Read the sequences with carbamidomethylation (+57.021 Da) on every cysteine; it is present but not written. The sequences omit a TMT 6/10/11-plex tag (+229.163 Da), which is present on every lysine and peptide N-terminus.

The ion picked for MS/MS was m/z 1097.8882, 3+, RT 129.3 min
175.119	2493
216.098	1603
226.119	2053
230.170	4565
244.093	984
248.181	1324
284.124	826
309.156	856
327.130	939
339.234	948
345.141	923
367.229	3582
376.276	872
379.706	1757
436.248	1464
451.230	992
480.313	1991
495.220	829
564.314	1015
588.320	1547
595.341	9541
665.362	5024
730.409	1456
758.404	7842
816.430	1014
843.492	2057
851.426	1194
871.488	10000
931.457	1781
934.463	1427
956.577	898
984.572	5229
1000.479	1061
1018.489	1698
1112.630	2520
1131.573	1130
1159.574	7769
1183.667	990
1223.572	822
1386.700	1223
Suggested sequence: HLDYLIQATNETNVNIPQM(+15.99)ADTLFER
Probability: 99%
PTMs: oxidation on M19; Calculated monoisotopic mass: 3290.6444 Da; Matched intensity: 87%; Bond coverage: 14 of 25; Protein match: Clathrin coat assembly protein AP180 (Snap91, Q61548); Location: 41-66; Organism: Mus musculus; Residues whose order the peaks leave open: T9-I16, P17-M19, A20-D21, F24-E25
Annotated peaks:
y1 175.119
internal TN 216.098
y3++ 226.119
whole tag 230.170
internal NE 244.093
internal TNE-H2O 327.130
a1 339.234
internal TNE 345.141
b1 367.229
b4++ 379.706
b5++ 436.248
y3 451.230
b2 480.313
y4 564.314
b3 595.341
y5 665.362
a4 730.409
b4 758.404
a5 843.492
y7 851.426
b5 871.488
y8-CH4SO 934.463
a6 956.577
b6 984.572
b7 1112.630
y10-CH4SO 1159.574
b8 1183.667
y10 1223.572
y12-CH4SO 1386.700

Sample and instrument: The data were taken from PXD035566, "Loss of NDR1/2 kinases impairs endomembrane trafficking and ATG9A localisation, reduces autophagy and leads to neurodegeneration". Origin (species): Mus musculus. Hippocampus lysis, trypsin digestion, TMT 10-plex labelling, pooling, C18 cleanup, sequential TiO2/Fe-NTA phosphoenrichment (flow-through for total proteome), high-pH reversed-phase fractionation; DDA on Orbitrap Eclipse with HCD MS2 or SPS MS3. Sample conditions: strain: C57BL/6J background; material: hippocampus; time: postnatal day 20; extract: total proteome (phospho-enrichment flow-through), high-pH reversed-phase fraction; tmt mix: 5 control and 5 Ndr1/2 double knockout hippocampi; fraction: high-pH fraction 4. Protein cleavage by trypsin. Mass spectrometer Orbitrap Eclipse, fragmentation HCD.